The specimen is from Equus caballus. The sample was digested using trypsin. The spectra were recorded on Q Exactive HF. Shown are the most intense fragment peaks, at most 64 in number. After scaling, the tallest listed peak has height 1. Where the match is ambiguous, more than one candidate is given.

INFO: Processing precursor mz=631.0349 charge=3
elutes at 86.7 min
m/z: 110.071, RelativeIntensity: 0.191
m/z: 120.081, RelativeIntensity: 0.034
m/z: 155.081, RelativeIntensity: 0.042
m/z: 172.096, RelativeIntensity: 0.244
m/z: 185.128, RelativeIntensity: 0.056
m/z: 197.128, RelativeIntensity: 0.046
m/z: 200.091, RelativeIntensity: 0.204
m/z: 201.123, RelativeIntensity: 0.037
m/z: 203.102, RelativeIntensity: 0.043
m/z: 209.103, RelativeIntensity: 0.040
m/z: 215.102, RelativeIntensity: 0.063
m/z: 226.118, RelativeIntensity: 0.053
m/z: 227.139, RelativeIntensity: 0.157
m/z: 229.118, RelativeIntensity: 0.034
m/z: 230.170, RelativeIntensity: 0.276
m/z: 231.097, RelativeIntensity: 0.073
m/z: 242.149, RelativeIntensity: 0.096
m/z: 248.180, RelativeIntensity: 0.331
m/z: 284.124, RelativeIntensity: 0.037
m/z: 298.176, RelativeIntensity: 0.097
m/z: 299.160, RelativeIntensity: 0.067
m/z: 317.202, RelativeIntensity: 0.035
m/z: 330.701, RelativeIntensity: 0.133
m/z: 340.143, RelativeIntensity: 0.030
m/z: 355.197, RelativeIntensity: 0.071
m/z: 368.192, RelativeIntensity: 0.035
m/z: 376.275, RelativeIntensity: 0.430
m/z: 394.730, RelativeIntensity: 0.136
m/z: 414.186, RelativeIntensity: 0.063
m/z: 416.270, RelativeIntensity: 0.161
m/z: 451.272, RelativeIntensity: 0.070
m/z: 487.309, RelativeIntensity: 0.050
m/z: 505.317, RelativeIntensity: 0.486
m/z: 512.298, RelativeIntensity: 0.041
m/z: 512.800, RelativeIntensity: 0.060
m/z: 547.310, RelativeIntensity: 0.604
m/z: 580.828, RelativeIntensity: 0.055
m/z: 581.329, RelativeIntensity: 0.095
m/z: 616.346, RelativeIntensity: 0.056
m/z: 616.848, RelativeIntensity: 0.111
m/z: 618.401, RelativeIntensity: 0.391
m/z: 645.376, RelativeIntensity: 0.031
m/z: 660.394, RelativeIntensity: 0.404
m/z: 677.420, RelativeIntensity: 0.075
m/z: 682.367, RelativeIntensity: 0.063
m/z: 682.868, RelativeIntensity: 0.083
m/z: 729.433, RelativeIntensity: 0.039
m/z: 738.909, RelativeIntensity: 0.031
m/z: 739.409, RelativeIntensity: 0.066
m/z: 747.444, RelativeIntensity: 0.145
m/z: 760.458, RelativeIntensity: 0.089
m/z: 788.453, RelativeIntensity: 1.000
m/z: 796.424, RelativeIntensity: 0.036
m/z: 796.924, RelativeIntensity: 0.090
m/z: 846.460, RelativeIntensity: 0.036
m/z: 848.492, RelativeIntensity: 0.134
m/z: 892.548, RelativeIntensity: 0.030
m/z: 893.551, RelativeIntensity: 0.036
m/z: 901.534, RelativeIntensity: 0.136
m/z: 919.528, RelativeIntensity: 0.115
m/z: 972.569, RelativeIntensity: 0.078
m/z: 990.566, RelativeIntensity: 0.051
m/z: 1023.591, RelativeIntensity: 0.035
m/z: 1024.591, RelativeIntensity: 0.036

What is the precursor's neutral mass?
Multiplying (m/z − 1.00728) by 3 gives a neutral mass of 1890.083 Da.

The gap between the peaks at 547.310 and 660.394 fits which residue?
Delta = 113.084; match: leucine or isoleucine (L/I) (residue mass 113.084).

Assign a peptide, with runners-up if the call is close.
(+229.16)-SVMLQIAATELEK(+229.16)
Reliability: 99%

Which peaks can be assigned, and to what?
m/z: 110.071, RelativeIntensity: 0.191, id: unknown
m/z: 120.081, RelativeIntensity: 0.034, id: unknown
m/z: 155.081, RelativeIntensity: 0.042, id: unknown
m/z: 172.096, RelativeIntensity: 0.244, id: unknown
m/z: 185.128, RelativeIntensity: 0.056, id: int IA
m/z: 197.128, RelativeIntensity: 0.046, id: unknown
m/z: 200.091, RelativeIntensity: 0.204, id: unknown
m/z: 201.123, RelativeIntensity: 0.037, id: unknown
m/z: 203.102, RelativeIntensity: 0.043, id: int TE-28
m/z: 209.103, RelativeIntensity: 0.040, id: unknown
m/z: 215.102, RelativeIntensity: 0.063, id: unknown
m/z: 226.118, RelativeIntensity: 0.053, id: unknown
m/z: 227.139, RelativeIntensity: 0.157, id: unknown
m/z: 229.118, RelativeIntensity: 0.034, id: unknown
m/z: 230.170, RelativeIntensity: 0.276, id: tag ion
m/z: 231.097, RelativeIntensity: 0.073, id: int TE
m/z: 242.149, RelativeIntensity: 0.096, id: int LQ
m/z: 248.180, RelativeIntensity: 0.331, id: unknown
m/z: 284.124, RelativeIntensity: 0.037, id: unknown
m/z: 298.176, RelativeIntensity: 0.097, id: unknown
m/z: 299.160, RelativeIntensity: 0.067, id: unknown
m/z: 317.202, RelativeIntensity: 0.035, id: b_1
m/z: 330.701, RelativeIntensity: 0.133, id: unknown
m/z: 340.143, RelativeIntensity: 0.030, id: unknown
m/z: 355.197, RelativeIntensity: 0.071, id: unknown
m/z: 368.192, RelativeIntensity: 0.035, id: unknown
m/z: 376.275, RelativeIntensity: 0.430, id: y_1
m/z: 394.730, RelativeIntensity: 0.136, id: unknown
m/z: 414.186, RelativeIntensity: 0.063, id: unknown
m/z: 416.270, RelativeIntensity: 0.161, id: b_2
m/z: 451.272, RelativeIntensity: 0.070, id: unknown
m/z: 487.309, RelativeIntensity: 0.050, id: y_2-18
m/z: 505.317, RelativeIntensity: 0.486, id: y_2
m/z: 512.298, RelativeIntensity: 0.041, id: unknown
m/z: 512.800, RelativeIntensity: 0.060, id: unknown
m/z: 547.310, RelativeIntensity: 0.604, id: b_3
m/z: 580.828, RelativeIntensity: 0.055, id: unknown
m/z: 581.329, RelativeIntensity: 0.095, id: unknown
m/z: 616.346, RelativeIntensity: 0.056, id: unknown
m/z: 616.848, RelativeIntensity: 0.111, id: unknown
m/z: 618.401, RelativeIntensity: 0.391, id: y_3
m/z: 645.376, RelativeIntensity: 0.031, id: unknown
m/z: 660.394, RelativeIntensity: 0.404, id: b_4
m/z: 677.420, RelativeIntensity: 0.075, id: unknown
m/z: 682.367, RelativeIntensity: 0.063, id: unknown
m/z: 682.868, RelativeIntensity: 0.083, id: unknown
m/z: 729.433, RelativeIntensity: 0.039, id: y_4-18
m/z: 738.909, RelativeIntensity: 0.031, id: unknown
m/z: 739.409, RelativeIntensity: 0.066, id: unknown
m/z: 747.444, RelativeIntensity: 0.145, id: y_4
m/z: 760.458, RelativeIntensity: 0.089, id: a_5
m/z: 788.453, RelativeIntensity: 1.000, id: b_5
m/z: 796.424, RelativeIntensity: 0.036, id: unknown
m/z: 796.924, RelativeIntensity: 0.090, id: unknown
m/z: 846.460, RelativeIntensity: 0.036, id: unknown
m/z: 848.492, RelativeIntensity: 0.134, id: y_5
m/z: 892.548, RelativeIntensity: 0.030, id: unknown
m/z: 893.551, RelativeIntensity: 0.036, id: unknown
m/z: 901.534, RelativeIntensity: 0.136, id: b_6
m/z: 919.528, RelativeIntensity: 0.115, id: y_6
m/z: 972.569, RelativeIntensity: 0.078, id: b_7
m/z: 990.566, RelativeIntensity: 0.051, id: y_7
m/z: 1023.591, RelativeIntensity: 0.035, id: unknown
m/z: 1024.591, RelativeIntensity: 0.036, id: unknown